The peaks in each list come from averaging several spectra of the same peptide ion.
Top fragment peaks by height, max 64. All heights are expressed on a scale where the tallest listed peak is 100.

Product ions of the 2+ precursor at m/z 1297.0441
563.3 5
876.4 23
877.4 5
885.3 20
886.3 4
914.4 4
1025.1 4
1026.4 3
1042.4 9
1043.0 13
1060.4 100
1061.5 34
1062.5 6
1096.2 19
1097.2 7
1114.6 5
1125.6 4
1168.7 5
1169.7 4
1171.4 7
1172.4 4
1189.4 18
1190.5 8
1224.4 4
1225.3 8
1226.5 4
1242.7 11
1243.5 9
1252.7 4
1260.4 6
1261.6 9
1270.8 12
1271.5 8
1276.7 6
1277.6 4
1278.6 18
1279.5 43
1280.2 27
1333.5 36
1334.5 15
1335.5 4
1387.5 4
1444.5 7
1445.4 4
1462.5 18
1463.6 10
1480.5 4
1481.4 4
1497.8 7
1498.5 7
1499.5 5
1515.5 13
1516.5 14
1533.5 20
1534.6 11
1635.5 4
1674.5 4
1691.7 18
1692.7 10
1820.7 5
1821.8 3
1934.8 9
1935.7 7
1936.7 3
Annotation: 1060.4 (y10 or b9), 1333.5 (y13), 876.4 (y8), 885.3 (b7-NH3), 1533.5 (b14 or y15), 1462.5 (y14), 1691.7 (y17), 1189.4 (y11), 1334.5 (y13 isotope), 1516.5 (b14-NH3), 1515.5 (b14-H2O), 1692.7 (y17 isotope), 1463.6 (y14 isotope), 1934.8 (y19), 1042.4 (b9-H2O or y10-H2O), 1190.5 (y11 isotope), 1444.5 (y14-H2O), 1935.7 (y19 isotope), 1171.4 (y11-H2O), 1260.4 (b11), 877.4 (y8 isotope), 563.3 (y5), 1820.7 (y18), 886.3 (b7-NH3 isotope), 1387.5 (b13-NH3), 1125.6 (y21^2), 1445.4 (y14-H2O isotope), 1821.8 (y18 isotope)
Leading candidate: QQSWENEGTAEGSEPSPSESAEEK [firm, 99%]
Modifications: none | Matched intensity: 55% | Bonds covered: 9 of 23 | Residues whose order the peaks leave open: Q1-S3, W4-E5, G8-A10, G12-S13, E14-S16, P17-E19, S20-K24

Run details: The sample analysed here came from Rattus norvegicus. Fragmentation used: CID. Fragment m/z values are accurate only to about 0.5.